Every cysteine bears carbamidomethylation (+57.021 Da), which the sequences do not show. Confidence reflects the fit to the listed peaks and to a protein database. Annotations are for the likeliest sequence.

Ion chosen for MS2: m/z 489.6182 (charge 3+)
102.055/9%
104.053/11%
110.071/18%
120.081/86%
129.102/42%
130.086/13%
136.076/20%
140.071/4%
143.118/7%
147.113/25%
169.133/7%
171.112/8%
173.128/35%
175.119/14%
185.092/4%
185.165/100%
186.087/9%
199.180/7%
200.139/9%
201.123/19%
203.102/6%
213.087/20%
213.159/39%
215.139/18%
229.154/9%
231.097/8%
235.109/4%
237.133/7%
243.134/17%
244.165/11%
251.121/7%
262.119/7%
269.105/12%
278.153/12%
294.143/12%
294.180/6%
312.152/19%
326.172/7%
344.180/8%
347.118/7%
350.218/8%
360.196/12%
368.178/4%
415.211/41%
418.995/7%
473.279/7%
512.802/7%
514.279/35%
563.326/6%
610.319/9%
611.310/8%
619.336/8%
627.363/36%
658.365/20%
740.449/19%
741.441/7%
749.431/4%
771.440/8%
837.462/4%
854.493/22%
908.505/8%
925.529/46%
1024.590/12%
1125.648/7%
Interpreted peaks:
  185.165 a2
  925.529 y8
  129.102 y1-H2O
  415.211 y3
  213.159 b2
  627.363 y5
  514.279 y4
  173.128 int. TV-CO
  147.113 y1
  854.493 y7
  213.087 int. ET-H2O
  740.449 y6
  201.123 int. TV
  215.139 int. LE-CO
  110.071 immonium H
  243.134 int. LE
  130.086 y1-NH3
  278.153 y2
  1024.590 y9
  269.105 int. HM
  104.053 immonium M
  186.087 int. AN
  102.055 immonium E
  619.336 y11-NH3++
  231.097 int. ET
  344.180 int. LET
  908.505 y8-NH3
  350.218 int. LVH
  171.112 int. VA
  237.133 int. VH
  143.118 int. VA-CO
  1125.648 y10
  326.172 int. LET-H2O
  512.802 y9++
  563.326 y10++
  203.102 int. ET-CO
  837.462 y7-NH3
What it could be:
1) VLETVANLLVHMK, very high, 99%
Modifications: none; Precursor mass error: +0.1 ppm; Cleavages seen: 11 of 12; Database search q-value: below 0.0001; Order not fixed by the main ion series: V1-L2

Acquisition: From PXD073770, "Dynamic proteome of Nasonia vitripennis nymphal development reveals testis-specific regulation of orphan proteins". This sample is of Nasonia vitripennis origin. For digestion, trypsin was used. Source instrument: Q Exactive HF.